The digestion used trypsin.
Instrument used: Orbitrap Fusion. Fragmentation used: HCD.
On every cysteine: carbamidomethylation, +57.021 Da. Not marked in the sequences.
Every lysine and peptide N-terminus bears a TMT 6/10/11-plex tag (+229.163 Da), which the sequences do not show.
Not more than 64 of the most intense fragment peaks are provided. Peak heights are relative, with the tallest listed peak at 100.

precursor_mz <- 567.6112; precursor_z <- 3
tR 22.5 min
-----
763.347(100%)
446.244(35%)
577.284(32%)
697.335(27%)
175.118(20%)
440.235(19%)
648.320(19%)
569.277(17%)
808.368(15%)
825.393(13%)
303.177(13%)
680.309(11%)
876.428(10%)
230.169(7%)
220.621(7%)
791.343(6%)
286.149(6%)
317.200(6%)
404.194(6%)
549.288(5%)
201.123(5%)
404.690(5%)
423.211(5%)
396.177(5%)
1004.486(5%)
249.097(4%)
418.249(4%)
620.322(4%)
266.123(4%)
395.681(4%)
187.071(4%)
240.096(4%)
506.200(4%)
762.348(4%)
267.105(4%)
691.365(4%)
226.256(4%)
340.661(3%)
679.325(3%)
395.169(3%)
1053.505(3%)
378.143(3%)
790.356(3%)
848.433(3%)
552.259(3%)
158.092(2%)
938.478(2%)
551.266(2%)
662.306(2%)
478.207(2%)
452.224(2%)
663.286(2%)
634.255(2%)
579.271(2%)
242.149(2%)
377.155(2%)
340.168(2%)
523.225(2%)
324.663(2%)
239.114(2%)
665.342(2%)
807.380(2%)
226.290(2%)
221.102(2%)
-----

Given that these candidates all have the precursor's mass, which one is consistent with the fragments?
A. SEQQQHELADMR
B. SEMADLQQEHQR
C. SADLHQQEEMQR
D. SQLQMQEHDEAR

B, sequence SEMADLQQEHQR.

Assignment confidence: high, 99%
Peaks accounted for: y1 (175.118) | y2 (303.177) | y3 (440.235) | y3 2+ (220.621) | y4 (569.277) | y5 (697.335) | y6 (825.393) | y7 (938.478) | y8 (1053.505) | b1 (317.200) | b2 (446.244) | b3 (577.284) | b4 (648.320) | b5 (763.347) | b6 (876.428) | b7 (1004.486) | y1-NH3 (158.092) | y2-NH3 (286.149) | y3-NH3 (423.211) | y4-H2O (551.266) | y5-H2O (679.325) | y5-NH3 (680.309) | y5-H2O 2+ (340.168) | y5-NH3 2+ (340.661) | y6-H2O (807.380) | y6-NH3 (808.368) | y6-H2O 2+ (404.194) | y6-NH3 2+ (404.690) | a2 (418.249) | a3 (549.288) | a4 (620.322) | a6 (848.433) | int AD (187.071) | int EH-CO (239.114) | int LQ (242.149) | int EH-H2O (249.097) | int HQ (266.123) | int EH (267.105) | int QEH-H2O (377.155) | int QEH (395.169) | int QQEH (523.225) | intact tag (230.169)